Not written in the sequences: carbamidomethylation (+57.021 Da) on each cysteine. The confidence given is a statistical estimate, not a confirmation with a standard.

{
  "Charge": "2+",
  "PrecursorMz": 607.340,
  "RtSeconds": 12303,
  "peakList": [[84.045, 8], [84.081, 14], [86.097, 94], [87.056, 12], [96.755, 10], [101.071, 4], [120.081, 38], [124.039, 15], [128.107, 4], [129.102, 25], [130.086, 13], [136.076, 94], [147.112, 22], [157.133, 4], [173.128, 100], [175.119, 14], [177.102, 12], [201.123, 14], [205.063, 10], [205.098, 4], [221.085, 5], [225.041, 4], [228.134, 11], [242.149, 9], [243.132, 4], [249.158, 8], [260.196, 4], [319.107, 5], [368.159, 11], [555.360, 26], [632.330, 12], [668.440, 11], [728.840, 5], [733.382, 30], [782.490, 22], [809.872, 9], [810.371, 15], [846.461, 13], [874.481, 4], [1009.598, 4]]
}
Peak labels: 86.097 [imm. L/I], 87.056 [imm. N], 175.119 [y1], 205.063 [b2], 319.107 [b3], 555.360 [y5], 668.440 [y6], 782.490 [y7]
Peptide matches:
* GM[Oxidation]NLNLPVIAR (firm)
Modified residues: oxidation on M2
Elemental formula: C52H92N16O15S
Calculated monoisotopic mass: 1212.6649 Da
Share of listed intensity explained: 27%
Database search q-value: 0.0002
From protein: Succinate--CoA ligase [GDP-forming] subunit beta, mitochondrial (TRIADDRAFT_55336, B3RUL6)
Protein positions: 378-388
Order not shown by the fragments: G1-M2, P7-A10

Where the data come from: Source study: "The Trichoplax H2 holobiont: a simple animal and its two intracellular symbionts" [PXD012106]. The origin of the sample is Trichoplax sp. H2. The sample: material: whole animals. The digest was prepared with trypsin. The peptide ions were fragmented by HCD; the mass spectrometer was Q Exactive.